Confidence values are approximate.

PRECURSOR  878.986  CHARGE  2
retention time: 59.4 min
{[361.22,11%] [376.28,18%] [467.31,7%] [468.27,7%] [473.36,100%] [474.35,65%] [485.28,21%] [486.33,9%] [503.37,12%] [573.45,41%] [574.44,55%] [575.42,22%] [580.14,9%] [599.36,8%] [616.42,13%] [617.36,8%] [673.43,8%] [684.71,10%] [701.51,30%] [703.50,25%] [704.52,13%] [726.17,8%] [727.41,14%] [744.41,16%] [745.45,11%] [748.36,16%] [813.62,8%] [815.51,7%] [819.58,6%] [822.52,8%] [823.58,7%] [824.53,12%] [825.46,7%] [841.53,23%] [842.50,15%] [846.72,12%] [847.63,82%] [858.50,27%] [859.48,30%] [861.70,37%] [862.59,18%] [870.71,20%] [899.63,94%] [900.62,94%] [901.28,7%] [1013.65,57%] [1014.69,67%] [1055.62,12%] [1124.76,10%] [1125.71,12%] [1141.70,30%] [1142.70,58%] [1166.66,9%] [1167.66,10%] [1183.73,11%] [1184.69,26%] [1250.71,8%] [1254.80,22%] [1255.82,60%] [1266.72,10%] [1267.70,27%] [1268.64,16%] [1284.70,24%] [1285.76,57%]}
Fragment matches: 376.28 is y1 +K(+229.16), 473.36 is y2 +P, 574.44 is y3 +T, 703.50 is y4 +E, 899.63 is y6 +PV, 1013.65 is y7 +N, 1141.70 is y8 +Q, 1254.80 is y9 +I, 684.71 is y10 2+ +I, 503.37 is b5, 616.42 is b6 +I, 744.41 is b7 +Q, 858.50 is b8 +N, 1183.73 is b11 +PVE, 1284.70 is b12 +T, 485.28 is b5-H2O, 599.36 is b6-NH3, 727.41 is b7-NH3, 841.53 is b8-NH3, 1166.66 is b11-NH3, 1266.72 is b12-H2O, 1267.70 is b12-NH3, 575.42 is y3 isotope, 704.52 is y4 isotope, 842.50 is b8-NH3 isotope, 1268.64 is b12-NH3 isotope
ID: NSSTIIQNPVETPK(+229.16)
How sure: 99%
Close rivals: none in contention
Modified residues: a TMT 6/10/11-plex tag on K14 | Formula: C73[13C]4H130N19[15N]O26 | Matched intensity: 43% | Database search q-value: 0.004 | Protein: Coilin (COIL, P38432) | Order not fixed by the main ion series: N1-T4, P9-V10

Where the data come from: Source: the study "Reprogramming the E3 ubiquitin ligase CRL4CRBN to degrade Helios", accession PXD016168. The sample comes from Homo sapiens. Sample conditions: run type: fraction series; strain: Jurkat; material: cells; health: T-cell acute lymphoblastic leukemia cell line; time: 4 hours; tmt channels: vehicle (DMSO) x3, ALV1 1 µM, ALV2 1 µM; fraction: 17. Proteolysis: trypsin. Data were collected with CID fragmentation on Orbitrap Fusion Lumos. Fragment masses are of low resolution, good to about 0.5 m/z.